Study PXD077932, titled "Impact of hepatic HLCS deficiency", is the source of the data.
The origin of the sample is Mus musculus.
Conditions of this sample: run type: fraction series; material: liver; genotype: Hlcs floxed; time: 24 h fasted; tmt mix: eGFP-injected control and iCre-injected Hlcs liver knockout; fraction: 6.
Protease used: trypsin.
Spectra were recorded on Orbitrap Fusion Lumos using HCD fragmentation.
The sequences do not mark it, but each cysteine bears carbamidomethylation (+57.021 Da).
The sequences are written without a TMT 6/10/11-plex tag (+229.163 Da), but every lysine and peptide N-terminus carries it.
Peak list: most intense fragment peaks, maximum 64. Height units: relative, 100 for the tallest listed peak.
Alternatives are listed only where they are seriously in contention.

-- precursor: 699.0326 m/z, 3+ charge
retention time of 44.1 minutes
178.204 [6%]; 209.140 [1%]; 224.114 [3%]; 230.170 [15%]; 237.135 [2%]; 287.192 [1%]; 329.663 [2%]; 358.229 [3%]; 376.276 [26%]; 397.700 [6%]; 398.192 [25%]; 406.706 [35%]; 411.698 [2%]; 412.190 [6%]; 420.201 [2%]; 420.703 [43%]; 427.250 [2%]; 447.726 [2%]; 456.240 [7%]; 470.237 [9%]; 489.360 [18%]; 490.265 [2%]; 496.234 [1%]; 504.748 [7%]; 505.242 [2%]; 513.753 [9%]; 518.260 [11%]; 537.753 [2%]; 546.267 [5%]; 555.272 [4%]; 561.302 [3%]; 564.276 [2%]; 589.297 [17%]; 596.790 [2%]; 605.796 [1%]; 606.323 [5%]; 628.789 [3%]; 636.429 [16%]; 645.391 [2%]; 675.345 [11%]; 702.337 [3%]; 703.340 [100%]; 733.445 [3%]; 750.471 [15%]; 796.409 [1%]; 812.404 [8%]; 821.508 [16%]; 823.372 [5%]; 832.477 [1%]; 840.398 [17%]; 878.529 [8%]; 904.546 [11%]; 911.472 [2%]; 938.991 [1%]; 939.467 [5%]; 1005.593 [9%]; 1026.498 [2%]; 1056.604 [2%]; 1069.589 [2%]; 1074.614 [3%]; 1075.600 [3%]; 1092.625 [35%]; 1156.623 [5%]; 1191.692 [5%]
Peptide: GACANHVSTM[Oxidation]ANFLK - 99%
Mods: oxidation on M10; Calculated mass: 2094.0756 Da; Error: +0.2 ppm; Source protein: Drebrin-like protein (Dbnl, Q62418); Organism: Mus musculus; Observed mass: 2094.076 Da
Explained peaks:
| m/z | ion |
|---|---|
| 376.276 | y1 |
| 489.360 | y2 |
| 636.429 | y3 |
| 750.471 | y4 |
| 821.508 | y5 |
| 1069.589 | y7 |
| 1156.623 | y8 |
| 287.192 | b1 |
| 358.229 | b2 |
| 518.260 | b3 |
| 589.297 | b4 |
| 703.340 | b5 |
| 840.398 | b6 |
| 420.703 | b6++ |
| 939.467 | b7 |
| 470.237 | b7++ |
| 1026.498 | b8 |
| 513.753 | b8++ |
| 564.276 | b9++ |
| 733.445 | y4-NH3 |
| 904.546 | y6-CH4SO |
| 1005.593 | y7-CH4SO |
| 1092.625 | y8-CH4SO |
| 1191.692 | y9-CH4SO |
| 823.372 | b6-NH3 |
| 411.698 | b6-H2O++ |
| 412.190 | b6-NH3++ |
| 504.748 | b8-H2O++ |
| 505.242 | b8-NH3++ |
| 555.272 | b9-H2O++ |
| 628.789 | b10-H2O++ |
| 490.265 | a3 |
| 561.302 | a4 |
| 675.345 | a5 |
| 812.404 | a6 |
| 911.472 | a7 |
| 209.140 | int(HV-CO) |
| 237.135 | int(HV) |
| 230.170 | intact tag |